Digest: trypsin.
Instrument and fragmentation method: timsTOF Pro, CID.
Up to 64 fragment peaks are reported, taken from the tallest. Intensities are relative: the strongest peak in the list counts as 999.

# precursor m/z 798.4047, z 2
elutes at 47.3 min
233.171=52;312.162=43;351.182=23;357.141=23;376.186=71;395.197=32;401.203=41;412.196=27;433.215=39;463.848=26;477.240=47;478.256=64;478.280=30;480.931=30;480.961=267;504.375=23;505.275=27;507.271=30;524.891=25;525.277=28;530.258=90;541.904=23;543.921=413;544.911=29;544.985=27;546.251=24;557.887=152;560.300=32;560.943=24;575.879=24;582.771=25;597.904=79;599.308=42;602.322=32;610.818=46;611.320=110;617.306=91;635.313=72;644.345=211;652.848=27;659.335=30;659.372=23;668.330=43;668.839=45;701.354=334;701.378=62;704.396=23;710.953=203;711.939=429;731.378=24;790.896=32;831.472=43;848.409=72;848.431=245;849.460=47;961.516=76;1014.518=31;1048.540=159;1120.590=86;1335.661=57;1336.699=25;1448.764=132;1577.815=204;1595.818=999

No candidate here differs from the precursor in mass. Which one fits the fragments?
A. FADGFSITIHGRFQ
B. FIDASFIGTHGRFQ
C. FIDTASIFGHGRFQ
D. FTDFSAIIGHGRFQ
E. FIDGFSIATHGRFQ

Selected: C, FIDTASIFGHGRFQ.

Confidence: secure, 99%
Annotated peaks: 507.271 (y4), 701.354 (y6), 848.409 (y7), 961.516 (y8), 1048.540 (y9), 560.300 (y10²⁺), 610.818 (y11²⁺), 1335.661 (y12), 668.330 (y12²⁺), 1448.764 (y13), 376.186 (b3), 477.240 (b4), 635.313 (b6), 433.215 (y3-NH3), 659.335 (y12-H2O²⁺), 530.258 (b5-H2O), 617.306 (b6-H2O), 233.171 (a2), 1595.818 (precursor)